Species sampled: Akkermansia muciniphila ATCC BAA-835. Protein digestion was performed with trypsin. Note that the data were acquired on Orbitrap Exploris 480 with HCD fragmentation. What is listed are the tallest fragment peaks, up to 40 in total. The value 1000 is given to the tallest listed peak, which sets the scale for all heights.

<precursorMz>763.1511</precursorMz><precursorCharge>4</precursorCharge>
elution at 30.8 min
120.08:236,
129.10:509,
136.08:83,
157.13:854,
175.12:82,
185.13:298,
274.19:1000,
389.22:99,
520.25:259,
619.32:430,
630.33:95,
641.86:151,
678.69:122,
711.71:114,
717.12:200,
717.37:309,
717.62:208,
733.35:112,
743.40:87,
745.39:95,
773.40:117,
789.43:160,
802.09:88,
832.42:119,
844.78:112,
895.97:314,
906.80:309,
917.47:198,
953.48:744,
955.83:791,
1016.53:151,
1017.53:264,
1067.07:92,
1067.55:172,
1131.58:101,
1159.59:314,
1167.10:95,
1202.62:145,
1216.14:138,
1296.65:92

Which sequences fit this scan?
AIFGEKAAEVKDTSLRVPSGCTGIVMDVR
Probability correct: 0.99
Lower-ranked matches: none in contention

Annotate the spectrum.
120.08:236 immonium F,
129.10:509 unknown,
136.08:83 unknown,
157.13:854 a2,
175.12:82 y1,
185.13:298 b2,
274.19:1000 y2,
389.22:99 b4,
520.25:259 y4,
619.32:430 y5,
630.33:95 b12^2+,
641.86:151 unknown,
678.69:122 y19^3+,
711.71:114 y20^3+,
717.12:200 y27^4+,
717.37:309 y27^4+ 13C,
717.62:208 y27^4+ 13C2,
733.35:112 unknown,
743.40:87 unknown,
745.39:95 y14^2+,
773.40:117 b23^3+,
789.43:160 y7,
802.09:88 y23^3+,
832.42:119 unknown,
844.78:112 y24^3+,
895.97:314 y17^2+,
906.80:309 y26^3+,
917.47:198 b9,
953.48:744 y18^2+,
955.83:791 y27^3+,
1016.53:151 b10,
1017.53:264 y19^2+,
1067.07:92 unknown,
1067.55:172 unknown,
1131.58:101 y21^2+,
1159.59:314 b23^2+,
1167.10:95 y22^2+,
1202.62:145 y23^2+,
1216.14:138 b24^2+,
1296.65:92 unknown